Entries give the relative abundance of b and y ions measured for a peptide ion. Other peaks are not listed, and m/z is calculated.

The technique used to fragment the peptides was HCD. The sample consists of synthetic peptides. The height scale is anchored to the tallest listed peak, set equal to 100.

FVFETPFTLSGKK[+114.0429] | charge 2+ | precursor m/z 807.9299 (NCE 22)
247.144 16 b2
261.156 8 y1
394.213 9 b3
446.272 7 y3
496.282 4 y8++
523.255 13 b4
533.304 17 y4
546.806 5 y9++
624.303 30 b5
646.388 9 y5
684.862 63 y11++
734.396 4 y12++
747.436 5 y6
894.504 4 y7
991.557 100 y8
1082.556 5 b9
1092.605 34 y9
1221.647 15 y10
1354.704 5 b12
1368.716 21 y11

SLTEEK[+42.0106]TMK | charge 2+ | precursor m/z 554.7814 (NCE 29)
147.113 14 y1
201.123 38 b2
278.153 6 y2
302.171 8 b3
379.201 13 y3
454.723 21 y7++
511.265 1 y8++
549.307 16 y4
678.349 35 y5
807.392 30 y6
908.439 100 y7

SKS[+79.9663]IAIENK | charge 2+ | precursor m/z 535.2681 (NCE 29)
147.113 31 y1
216.134 100 b2
261.156 62 y2
383.133 6 b3
390.198 34 y3
491.752 15 y8++
503.282 30 y4
567.254 8 b5
574.320 62 y5
680.338 4 b6
687.404 45 y6
809.380 8 b7
854.402 51 y7

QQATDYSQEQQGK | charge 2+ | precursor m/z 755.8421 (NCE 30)
147.113 7 y1
204.134 45 y2
257.124 42 b2
328.162 16 b3
332.193 29 y3
429.209 2 b4
460.251 27 y4
484.228 5 y8++
544.236 2 b5
589.294 34 y5
592.265 3 y10++
717.353 26 y6
804.385 100 y7
967.448 77 y8
1051.433 5 b9
1082.475 62 y9
1183.523 51 y10
1254.560 70 y11
1364.571 2 b12